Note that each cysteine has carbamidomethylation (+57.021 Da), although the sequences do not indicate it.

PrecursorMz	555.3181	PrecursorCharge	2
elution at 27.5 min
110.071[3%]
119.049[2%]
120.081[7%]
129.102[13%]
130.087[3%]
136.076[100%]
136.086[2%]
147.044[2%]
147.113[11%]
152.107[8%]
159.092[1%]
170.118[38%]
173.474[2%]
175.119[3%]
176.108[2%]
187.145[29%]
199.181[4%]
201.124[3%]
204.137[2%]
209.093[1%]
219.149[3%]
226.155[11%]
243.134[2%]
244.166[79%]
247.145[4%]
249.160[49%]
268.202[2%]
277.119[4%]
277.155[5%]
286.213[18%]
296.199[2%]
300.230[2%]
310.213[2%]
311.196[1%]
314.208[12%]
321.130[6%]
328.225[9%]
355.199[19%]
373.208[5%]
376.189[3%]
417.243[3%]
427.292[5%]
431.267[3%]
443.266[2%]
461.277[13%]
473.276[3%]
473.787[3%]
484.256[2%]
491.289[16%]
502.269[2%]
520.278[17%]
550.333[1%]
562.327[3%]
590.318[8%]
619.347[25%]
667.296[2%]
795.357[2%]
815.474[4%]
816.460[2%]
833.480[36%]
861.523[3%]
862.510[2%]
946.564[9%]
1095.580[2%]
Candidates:
- YLK(+86.04)VFEPK: 0.90
Formula: C55H84N10O14
Calculated mass: 1108.6168 Da
Bond coverage: 7 of 7
Organism: Mus musculus
Order not fixed by the main ion series: none
Ions assigned:
120.081,F immonium
129.102,y1-H2O
130.087,y1-NH3
136.076,Y immonium
147.113,y1
219.149,VF-CO internal
226.155,y2-H2O
244.166,y2
247.145,VF internal
249.160,a2
277.119,FE internal
277.155,b2
286.213,K(+86.04)V-CO internal
300.230,LK(+86.04)-CO internal
314.208,K(+86.04)V internal
328.225,LK(+86.04) internal
355.199,y3-H2O
373.208,y3
376.189,VFE internal
417.243,y6 2+
427.292,LK(+86.04)V internal
461.277,K(+86.04)VF internal
473.276,b3-H2O
473.787,y7 2+
491.289,b3
502.269,y4-H2O
520.278,y4
590.318,K(+86.04)VFE internal
619.347,y5
815.474,y6-H2O
816.460,y6-NH3
833.480,y6
946.564,y7

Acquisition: The sample derives from Mus musculus. Digestion of the proteins employed trypsin. MS/MS on Q Exactive Plus, fragmentation by HCD.